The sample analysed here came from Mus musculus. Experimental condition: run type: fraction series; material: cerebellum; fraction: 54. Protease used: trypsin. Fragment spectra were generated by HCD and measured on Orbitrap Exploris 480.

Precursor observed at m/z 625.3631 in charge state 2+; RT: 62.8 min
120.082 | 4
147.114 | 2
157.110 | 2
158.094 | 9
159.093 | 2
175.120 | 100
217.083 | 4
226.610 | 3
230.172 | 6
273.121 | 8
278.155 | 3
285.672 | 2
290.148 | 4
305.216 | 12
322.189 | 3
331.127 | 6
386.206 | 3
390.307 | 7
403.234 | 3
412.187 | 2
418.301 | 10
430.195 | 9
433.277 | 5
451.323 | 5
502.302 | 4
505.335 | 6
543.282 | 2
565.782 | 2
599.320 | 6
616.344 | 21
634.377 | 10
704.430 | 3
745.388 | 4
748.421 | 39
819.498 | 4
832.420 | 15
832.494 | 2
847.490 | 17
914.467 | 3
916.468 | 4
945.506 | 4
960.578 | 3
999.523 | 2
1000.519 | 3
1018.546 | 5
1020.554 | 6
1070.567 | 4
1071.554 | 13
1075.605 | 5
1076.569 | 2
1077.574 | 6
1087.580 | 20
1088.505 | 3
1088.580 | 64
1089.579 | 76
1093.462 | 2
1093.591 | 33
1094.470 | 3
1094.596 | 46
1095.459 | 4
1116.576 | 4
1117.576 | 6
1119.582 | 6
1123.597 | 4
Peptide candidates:
1. (tmtpro)-LSENVIDR (confidence 99%)
PTMs: a TMTpro tag on the N-terminus
Error: +9.4 ppm
Bond coverage: 7 of 7
Taxon: Mus musculus
Measured neutral mass: 1248.712 Da
Assigned peaks: {"175.120": "y1", "748.421": "b4", "616.344": "y5", "847.490": "b5", "832.420": "y7", "305.216": "tag ion", "418.301": "b1", "634.377": "b3", "158.094": "y1-NH3", "430.195": "internal SENV", "273.121": "y2-NH3", "390.307": "a1", "505.335": "b2", "331.127": "internal SEN", "599.320": "y5-NH3", "1075.605": "b7", "502.302": "y4", "290.148": "y2", "819.498": "a5", "745.388": "y6", "217.083": "internal SE", "403.234": "y3", "960.578": "b6", "386.206": "y3-NH3", "157.110": "y1-H2O"}